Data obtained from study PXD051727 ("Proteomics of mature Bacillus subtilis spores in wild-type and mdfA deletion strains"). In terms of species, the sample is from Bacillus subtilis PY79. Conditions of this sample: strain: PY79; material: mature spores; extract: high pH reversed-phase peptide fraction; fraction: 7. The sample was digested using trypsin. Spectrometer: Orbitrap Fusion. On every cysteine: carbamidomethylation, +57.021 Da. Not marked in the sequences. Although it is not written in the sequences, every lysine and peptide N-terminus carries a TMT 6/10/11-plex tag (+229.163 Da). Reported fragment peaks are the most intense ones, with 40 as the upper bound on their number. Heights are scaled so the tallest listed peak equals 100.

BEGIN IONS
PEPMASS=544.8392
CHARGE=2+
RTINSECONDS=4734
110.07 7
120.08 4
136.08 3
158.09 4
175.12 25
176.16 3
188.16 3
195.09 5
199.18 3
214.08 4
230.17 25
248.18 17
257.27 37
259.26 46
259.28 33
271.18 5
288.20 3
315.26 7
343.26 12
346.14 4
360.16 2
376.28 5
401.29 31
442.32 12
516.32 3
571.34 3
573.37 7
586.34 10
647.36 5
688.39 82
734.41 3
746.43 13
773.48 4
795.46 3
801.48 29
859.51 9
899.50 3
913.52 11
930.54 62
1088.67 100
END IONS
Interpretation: LVMDLIR
Confidence: 99%
Molecular formula: C46[13C]4H90N11[15N]O12S; Theoretical neutral mass: 1087.6626 Da; Mass error: +1.1 ppm; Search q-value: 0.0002; Species: Bacillus subtilis; Order not shown by the fragments: none
Peak annotations:
mz,ion
1088.67,p
688.39,b4
401.29,y3
801.48,b5
175.12,y1
230.17,intact tag
746.43,y6
343.26,b1
442.32,b2
573.37,b3
315.26,a1
271.18,y2-NH3
647.36,y5
773.48,a5
158.09,y1-NH3
346.14,internal-VMD
516.32,y4
288.20,y2
360.16,internal-MDL